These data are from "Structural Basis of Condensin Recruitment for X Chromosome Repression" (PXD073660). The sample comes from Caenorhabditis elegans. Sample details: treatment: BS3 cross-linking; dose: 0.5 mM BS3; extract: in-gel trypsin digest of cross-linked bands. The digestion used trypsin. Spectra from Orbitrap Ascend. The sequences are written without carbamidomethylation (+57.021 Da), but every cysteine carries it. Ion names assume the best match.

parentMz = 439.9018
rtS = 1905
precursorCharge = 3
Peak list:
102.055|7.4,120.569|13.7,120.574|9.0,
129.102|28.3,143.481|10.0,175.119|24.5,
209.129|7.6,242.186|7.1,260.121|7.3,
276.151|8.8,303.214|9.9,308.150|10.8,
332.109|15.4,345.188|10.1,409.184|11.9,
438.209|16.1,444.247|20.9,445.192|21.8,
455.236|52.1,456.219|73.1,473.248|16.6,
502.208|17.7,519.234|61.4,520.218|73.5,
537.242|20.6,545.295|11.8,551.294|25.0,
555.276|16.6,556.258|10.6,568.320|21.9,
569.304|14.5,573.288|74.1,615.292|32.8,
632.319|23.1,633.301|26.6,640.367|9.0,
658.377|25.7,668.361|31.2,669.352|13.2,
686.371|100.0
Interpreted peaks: none made
Possible sequences: unassigned